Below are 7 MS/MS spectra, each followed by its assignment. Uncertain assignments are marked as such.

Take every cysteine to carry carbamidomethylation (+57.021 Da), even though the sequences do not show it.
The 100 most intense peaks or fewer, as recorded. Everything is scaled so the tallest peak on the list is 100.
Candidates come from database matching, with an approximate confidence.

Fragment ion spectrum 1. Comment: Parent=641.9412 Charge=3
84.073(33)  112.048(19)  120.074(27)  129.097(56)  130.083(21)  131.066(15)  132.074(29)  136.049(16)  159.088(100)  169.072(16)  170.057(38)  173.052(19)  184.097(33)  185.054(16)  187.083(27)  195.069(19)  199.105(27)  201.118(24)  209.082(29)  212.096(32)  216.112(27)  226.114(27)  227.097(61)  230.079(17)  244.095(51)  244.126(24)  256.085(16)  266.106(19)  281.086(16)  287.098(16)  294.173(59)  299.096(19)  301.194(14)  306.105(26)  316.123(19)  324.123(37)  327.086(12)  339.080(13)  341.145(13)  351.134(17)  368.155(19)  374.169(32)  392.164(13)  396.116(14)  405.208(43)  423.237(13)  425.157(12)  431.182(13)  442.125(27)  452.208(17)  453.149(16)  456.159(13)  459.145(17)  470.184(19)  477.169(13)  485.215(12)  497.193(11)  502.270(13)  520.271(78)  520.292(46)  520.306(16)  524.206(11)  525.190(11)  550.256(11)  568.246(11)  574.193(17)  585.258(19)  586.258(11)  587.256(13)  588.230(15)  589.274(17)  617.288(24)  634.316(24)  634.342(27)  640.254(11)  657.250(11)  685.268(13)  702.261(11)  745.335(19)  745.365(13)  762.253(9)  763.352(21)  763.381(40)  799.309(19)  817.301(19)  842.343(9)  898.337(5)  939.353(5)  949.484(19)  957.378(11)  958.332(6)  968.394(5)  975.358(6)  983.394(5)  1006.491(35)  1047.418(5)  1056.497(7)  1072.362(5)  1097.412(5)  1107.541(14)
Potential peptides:
  DKDGGN[+0.9840]NDTGWENPEFK | medium, 70%
  DKDGGNN[+0.9840]DTGWENPEFK | very low, 20%
Too few site-determining ions to place the modification firmly.
Fragment matches, taking the likeliest candidate: 130.083: y(1)-NH3 | 159.088: immonium W | 226.114: b(2)-H2O | 227.097: b(2)-NH3 | 244.126: b(2) | 294.173: y(2) | 341.145: b(3)-H2O | 405.208: y(3)-H2O | 502.270: y(4)-H2O | 520.271: y(4) | 588.230: b(6) | 617.288: y(5)-NH3 | 634.316: y(5) | 702.261: b(7) | 745.335: y(6)-H2O | 763.352: y(6) | 817.301: b(8) | 958.332: b(10)-NH3 | 975.358: b(10)

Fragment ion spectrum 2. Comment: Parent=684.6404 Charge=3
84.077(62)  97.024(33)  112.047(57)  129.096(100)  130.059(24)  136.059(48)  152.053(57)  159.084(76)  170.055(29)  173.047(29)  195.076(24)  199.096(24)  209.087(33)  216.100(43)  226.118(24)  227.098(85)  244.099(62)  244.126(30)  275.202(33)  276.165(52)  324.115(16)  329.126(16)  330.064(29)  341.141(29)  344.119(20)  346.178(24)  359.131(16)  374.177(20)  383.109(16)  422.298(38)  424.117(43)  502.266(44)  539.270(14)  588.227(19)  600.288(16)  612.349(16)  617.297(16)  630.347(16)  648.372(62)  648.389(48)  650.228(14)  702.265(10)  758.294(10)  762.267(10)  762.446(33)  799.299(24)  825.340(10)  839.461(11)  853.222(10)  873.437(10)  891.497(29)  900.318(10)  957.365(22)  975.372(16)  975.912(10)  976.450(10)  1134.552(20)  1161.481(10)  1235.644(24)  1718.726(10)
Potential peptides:
  DKDGGN[+0.9840]NDTGWENPEFKK | medium, 75%
  DKDGGNN[+0.9840]DTGWENPEFKK | very low, 10%
Too few site-determining ions to place the modification firmly.
Fragment matches, taking the likeliest candidate: 226.118: b(2)-H2O | 244.126: b(2) | 275.202: y(2) | 276.165: y(4)++ | 341.141: b(3)-H2O | 539.270: y(8)++ | 588.227: b(6) | 648.372: y(5) | 702.265: b(7) | 799.299: b(8)-H2O | 873.437: y(7)-H2O | 900.318: b(9)-H2O | 957.365: b(10)-H2O | 975.372: b(10) | 1134.552: y(9)

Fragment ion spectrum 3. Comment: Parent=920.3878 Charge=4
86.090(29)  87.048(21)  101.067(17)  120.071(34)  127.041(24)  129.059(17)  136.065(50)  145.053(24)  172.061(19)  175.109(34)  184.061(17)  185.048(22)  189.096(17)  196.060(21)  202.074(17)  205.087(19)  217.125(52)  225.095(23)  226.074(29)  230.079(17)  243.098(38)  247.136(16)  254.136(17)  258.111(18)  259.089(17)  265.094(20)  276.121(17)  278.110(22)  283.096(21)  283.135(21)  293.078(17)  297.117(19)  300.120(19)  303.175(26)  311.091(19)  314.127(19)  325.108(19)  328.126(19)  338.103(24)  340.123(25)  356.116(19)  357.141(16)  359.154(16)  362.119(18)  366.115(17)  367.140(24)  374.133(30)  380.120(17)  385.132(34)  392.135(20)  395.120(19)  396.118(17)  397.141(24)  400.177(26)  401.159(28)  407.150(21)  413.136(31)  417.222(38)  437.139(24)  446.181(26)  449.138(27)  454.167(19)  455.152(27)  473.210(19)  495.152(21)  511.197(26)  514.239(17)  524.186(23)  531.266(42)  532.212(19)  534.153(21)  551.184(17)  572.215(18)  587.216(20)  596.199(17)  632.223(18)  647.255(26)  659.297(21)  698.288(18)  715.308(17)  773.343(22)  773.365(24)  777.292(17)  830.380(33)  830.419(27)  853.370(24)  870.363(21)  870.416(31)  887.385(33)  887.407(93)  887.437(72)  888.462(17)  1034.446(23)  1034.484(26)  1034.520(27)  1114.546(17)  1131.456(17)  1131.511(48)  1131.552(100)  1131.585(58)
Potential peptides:
  N[+0.9840]GGGSGSGGYNEGNSGGGQYFGGGQNDNPFGGNQNNQR | fairly high, 85%
Error: +12.2 ppm
Share of listed intensity explained: 20%
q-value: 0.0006
Fragment matches: 230.079: b(3) | 303.175: y(2) | 356.116: b(5)-H2O | 374.133: b(5) | 413.136: b(6)-H2O | 417.222: y(3) | 514.239: y(4)-NH3 | 531.266: y(4) | 632.223: b(9) | 773.365: y(6) | 777.292: b(10)-H2O | 830.380: y(7) | 887.385: y(17)++ | 887.407: y(8) | 1034.484: y(9) | 1131.511: y(10)

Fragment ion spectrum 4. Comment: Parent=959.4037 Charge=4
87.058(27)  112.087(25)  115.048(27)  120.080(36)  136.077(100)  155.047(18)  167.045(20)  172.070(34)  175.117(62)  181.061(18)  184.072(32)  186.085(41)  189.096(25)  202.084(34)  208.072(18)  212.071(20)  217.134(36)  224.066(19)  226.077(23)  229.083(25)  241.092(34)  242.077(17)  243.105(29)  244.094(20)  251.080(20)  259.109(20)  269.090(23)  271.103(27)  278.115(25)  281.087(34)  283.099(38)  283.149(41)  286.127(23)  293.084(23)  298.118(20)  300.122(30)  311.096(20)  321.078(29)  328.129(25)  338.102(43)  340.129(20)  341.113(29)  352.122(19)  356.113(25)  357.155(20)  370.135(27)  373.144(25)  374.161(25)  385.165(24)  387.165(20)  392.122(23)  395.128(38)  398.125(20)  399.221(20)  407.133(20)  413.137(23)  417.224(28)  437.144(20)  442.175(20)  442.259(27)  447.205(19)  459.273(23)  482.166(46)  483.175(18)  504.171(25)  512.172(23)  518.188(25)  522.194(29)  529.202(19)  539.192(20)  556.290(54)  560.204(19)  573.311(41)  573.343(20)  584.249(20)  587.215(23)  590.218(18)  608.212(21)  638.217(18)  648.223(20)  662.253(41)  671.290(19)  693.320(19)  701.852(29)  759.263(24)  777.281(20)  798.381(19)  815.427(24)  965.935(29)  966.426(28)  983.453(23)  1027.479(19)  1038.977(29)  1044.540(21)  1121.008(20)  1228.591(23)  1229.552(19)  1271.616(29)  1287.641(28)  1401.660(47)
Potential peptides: no confident match

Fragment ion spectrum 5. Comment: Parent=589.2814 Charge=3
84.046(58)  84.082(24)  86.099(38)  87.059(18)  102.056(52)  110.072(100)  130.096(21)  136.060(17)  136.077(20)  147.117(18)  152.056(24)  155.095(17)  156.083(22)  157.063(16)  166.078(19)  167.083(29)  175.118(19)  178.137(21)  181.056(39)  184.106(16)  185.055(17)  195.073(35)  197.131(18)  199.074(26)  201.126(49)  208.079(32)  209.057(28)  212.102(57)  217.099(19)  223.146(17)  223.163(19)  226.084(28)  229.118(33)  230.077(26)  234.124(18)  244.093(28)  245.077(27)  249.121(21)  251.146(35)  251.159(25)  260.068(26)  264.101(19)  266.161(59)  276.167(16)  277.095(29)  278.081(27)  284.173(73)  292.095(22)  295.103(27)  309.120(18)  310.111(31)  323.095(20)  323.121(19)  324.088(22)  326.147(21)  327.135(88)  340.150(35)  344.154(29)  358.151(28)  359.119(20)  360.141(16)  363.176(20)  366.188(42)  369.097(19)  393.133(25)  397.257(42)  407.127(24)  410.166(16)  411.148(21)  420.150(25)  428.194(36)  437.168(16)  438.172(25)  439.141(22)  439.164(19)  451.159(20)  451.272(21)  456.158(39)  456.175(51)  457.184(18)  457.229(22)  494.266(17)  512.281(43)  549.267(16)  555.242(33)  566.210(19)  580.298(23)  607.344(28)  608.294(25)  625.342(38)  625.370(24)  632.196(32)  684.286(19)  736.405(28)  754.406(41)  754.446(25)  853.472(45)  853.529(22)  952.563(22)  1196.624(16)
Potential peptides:
  ENN[+0.9840]PNDEVVELDLHK | medium, 75%
  EN[+0.9840]NPNDEVVELDLHK | very low, 10%
  ENNPN[+0.9840]DEVVELDLHK | very low, 5%
Too few site-determining ions to place the modification firmly.
Fragment matches, taking the likeliest candidate: 84.082: immonium K-NH3 | 86.099: immonium L/I | 102.056: a(1) | 110.072: immonium H | 226.084: b(2)-H2O | 244.093: b(2) | 266.161: y(2)-H2O | 284.173: y(2) | 359.119: b(3) | 397.257: y(3) | 439.141: b(4)-NH3 | 456.175: b(4) | 457.229: internal-EVVE | 494.266: y(4)-H2O | 512.281: y(4) | 555.242: internal-PNDEV | 625.370: y(5) | 736.405: y(6)-H2O | 754.406: y(6) | 853.472: y(7) | 952.563: y(8) | 1196.624: y(10)

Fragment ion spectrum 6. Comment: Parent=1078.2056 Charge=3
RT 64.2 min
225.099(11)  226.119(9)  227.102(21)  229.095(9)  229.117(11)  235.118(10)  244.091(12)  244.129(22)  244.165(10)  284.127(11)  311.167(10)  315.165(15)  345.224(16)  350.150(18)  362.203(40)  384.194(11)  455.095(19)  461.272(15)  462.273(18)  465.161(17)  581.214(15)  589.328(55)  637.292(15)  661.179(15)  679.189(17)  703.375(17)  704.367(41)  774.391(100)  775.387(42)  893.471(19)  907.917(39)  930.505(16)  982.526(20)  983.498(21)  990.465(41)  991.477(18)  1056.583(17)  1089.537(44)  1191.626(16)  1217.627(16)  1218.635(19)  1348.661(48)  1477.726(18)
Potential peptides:
  IVEGAGETLERVYHETVMKVTDHYEGLR selected as M+1 | low, 60%
Fragment matches: 345.224: y(3) | 774.391: y(6) | 990.465: y(8) | 991.477: y(8) isotope | 1089.537: y(9) | 1217.627: y(10) | 1218.635: y(10) isotope | 1348.661: y(11)

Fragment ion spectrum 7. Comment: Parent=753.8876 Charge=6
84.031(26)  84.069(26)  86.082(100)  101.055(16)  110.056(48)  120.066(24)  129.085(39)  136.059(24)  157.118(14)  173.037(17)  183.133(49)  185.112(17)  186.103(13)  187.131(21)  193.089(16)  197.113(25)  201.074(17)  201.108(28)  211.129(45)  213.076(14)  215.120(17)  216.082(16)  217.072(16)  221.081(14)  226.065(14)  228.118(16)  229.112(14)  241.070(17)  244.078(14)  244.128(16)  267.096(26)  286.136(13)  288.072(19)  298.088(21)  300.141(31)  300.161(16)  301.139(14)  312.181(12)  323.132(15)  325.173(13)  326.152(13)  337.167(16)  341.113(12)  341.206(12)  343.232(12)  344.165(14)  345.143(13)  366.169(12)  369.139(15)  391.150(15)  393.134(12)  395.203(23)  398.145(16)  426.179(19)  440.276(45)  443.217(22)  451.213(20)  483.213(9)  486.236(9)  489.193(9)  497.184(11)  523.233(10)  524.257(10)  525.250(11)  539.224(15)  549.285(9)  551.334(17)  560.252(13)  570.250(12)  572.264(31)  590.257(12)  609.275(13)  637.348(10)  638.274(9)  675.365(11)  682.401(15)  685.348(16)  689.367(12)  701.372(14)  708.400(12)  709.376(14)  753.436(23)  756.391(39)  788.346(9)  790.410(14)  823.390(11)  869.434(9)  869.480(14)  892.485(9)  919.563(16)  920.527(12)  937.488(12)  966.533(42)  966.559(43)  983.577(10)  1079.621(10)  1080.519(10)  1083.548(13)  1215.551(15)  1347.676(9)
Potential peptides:
  LADLM[+15.9949]EEHKTELAQLETLDN[+0.9840]GKPINETTNGDIPLAIEHMR selected as M+1 | very low, 25%
  LADLM[+15.9949]EEHKTELAQLETLDNGKPINETTN[+0.9840]GDIPLAIEHMR selected as M+1 | very low, 20%
  LADLM[+15.9949]EEHKTELAQLETLDNGKPINETTNGDIPLAIEHMR selected as M+2 | very low, 5%
  LADLM[+15.9949]EEHKTELAQLETLDNGKPIN[+0.9840]ETTNGDIPLAIEHMR selected as M+1 | very low, 5%
Either deamidation, or the instrument picked a heavier isotope.
Fragment matches, taking the likeliest candidate: 300.161: b(3) | 443.217: y(3) | 572.264: y(4) | 685.348: y(5) | 756.391: y(6) | 869.480: y(7) | 966.533: y(8) | 1079.621: y(9) | 1083.548: b(9) | 1347.676: y(12)-H2O

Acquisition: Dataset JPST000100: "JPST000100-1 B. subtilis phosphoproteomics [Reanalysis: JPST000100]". The sample originates from Bacillus subtilis. Bacterial protein digestion, phosphopeptide enrichment, LC-MS/MS on a TripleTOF 5600. Protein cleavage by trypsin. Spectrometer: TripleTOF 5600.